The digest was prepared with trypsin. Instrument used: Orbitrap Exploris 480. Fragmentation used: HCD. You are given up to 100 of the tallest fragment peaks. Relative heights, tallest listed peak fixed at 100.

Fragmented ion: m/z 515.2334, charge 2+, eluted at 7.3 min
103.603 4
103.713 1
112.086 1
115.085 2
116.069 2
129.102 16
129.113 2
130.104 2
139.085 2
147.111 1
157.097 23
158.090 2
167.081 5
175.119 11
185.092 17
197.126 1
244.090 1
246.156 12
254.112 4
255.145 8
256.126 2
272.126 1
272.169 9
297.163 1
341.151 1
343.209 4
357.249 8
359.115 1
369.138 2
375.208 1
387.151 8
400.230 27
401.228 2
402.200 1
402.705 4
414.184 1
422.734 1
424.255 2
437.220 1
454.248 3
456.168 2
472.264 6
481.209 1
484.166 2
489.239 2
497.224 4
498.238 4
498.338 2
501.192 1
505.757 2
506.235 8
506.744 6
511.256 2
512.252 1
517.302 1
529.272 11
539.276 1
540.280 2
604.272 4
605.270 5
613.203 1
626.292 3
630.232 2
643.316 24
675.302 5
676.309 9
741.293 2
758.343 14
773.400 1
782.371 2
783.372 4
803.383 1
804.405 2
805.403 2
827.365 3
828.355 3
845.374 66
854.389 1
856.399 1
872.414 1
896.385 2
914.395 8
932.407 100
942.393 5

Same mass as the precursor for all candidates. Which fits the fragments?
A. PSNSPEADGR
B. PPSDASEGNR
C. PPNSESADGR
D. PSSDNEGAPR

PSSDNEGAPR, listed as D.

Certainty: 0.99
Labelled peaks: 175.119 = y1, 272.169 = y2, 343.209 = y3, 400.230 = y4, 529.272 = y5, 643.316 = y6, 758.343 = y7, 845.374 = y8, 932.407 = y9, 185.092 = b2, 272.126 = b3, 387.151 = b4, 501.192 = b5, 630.232 = b6, 158.090 = y1-NH3, 255.145 = y2-NH3, 511.256 = y5-H2O, 626.292 = y6-NH3, 827.365 = y8-H2O, 828.355 = y8-NH3, 414.184 = y8-H2O++, 914.395 = y9-H2O, 167.081 = b2-H2O, 254.112 = b3-H2O, 369.138 = b4-H2O, 484.166 = b5-NH3, 157.097 = a2, 112.086 = Imm-R-NH3, 129.113 = Imm-R